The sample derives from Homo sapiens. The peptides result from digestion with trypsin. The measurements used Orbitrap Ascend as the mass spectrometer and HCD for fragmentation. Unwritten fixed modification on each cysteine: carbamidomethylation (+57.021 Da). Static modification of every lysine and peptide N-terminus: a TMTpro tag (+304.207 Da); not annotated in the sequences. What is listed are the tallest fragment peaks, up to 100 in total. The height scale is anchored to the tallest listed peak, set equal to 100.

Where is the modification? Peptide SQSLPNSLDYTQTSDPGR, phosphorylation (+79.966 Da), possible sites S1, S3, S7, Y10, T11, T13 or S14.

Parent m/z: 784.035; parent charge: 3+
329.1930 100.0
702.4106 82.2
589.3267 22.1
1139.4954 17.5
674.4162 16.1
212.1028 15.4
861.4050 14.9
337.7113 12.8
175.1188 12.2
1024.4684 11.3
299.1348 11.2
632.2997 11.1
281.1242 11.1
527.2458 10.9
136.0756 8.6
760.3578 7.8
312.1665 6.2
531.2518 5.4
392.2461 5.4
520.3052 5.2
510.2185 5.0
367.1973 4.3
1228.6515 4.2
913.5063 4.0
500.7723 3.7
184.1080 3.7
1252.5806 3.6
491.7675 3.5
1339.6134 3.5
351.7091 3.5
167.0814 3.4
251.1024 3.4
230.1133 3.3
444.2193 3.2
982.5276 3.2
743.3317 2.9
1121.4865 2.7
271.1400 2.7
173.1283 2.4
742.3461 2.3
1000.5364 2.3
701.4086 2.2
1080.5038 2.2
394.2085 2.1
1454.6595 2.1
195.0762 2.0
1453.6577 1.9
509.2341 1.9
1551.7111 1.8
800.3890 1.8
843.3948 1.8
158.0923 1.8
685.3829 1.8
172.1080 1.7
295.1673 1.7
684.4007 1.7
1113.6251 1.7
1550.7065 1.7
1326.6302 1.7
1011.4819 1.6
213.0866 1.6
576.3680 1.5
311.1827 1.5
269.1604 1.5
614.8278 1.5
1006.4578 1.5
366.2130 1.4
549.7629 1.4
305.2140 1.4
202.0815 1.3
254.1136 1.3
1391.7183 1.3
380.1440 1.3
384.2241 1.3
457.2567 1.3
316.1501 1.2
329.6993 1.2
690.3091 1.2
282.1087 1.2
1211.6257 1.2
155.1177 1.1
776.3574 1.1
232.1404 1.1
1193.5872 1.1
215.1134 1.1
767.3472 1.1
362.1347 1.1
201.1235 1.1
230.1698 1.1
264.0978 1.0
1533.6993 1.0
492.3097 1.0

S3 bears the modification, and the peptide is SQS(+79.97)LPNSLDYTQTSDPGR. When tested against b1 at 392.2461 and b2 at 520.3052, the placement at S3 holds and the placement at S1 does not. Putting the modification on S3 matches b4 at 800.3890, y12 at 1339.6134 and y13 at 1453.6577; putting it on S7 does not. S3 fits y9 at 1024.4684, y10 at 1139.4954 and y11 at 1252.5806; the alternative, Y10, fails to.

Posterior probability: 0.99
Labelled peaks: 136.08 -> imm Y; 158.09 -> y1-NH3; 173.13 -> int(SL-CO); 175.12 -> y1; 184.11 -> int(PN-CO); 201.12 -> int(SL); 202.08 -> int(NS); 212.10 -> int(PN); 213.09 -> int(DP); 215.11 -> y2-NH3; 230.11 -> int(TQ); 232.14 -> y2; 281.12 -> int(PNS-H2O); 299.13 -> int(PNS); 305.21 -> intact tag; 311.18 -> y3-H2O; 312.17 -> y3-NH3; 316.15 -> int(SLD); 329.19 -> y3; 362.13 -> int(DYT-H2O); 380.14 -> int(DYT); 392.25 -> b1; 444.22 -> y4; 492.31 -> a2; 520.31 -> b2; 527.25 -> int(PNSLD); 531.25 -> y5; 589.33 -> b3-H3PO4; 632.30 -> y6; 690.31 -> int(PNSLDY); 702.41 -> b4-H3PO4; 742.35 -> y7-H2O; 743.33 -> y7-NH3; 760.36 -> y7; 767.35 -> y14-NH3^2; 800.39 -> b4; 843.39 -> y8-H2O; 861.41 -> y8; 913.51 -> b6-H3PO4; 1000.54 -> b7-H3PO4; 1006.46 -> y9-H2O; 1011.48 -> b6; 1024.47 -> y9; 1080.50 -> b7-H2O; 1113.63 -> b8-H3PO4; 1121.49 -> y10-H2O; 1139.50 -> y10; 1193.59 -> b8-H2O; 1228.65 -> b9-H3PO4; 1252.58 -> y11; 1326.63 -> b9; 1339.61 -> y12; 1391.72 -> b10-H3PO4; 1453.66 -> y13; 1454.66 -> y13+i; 1550.71 -> y14; 1551.71 -> y14+i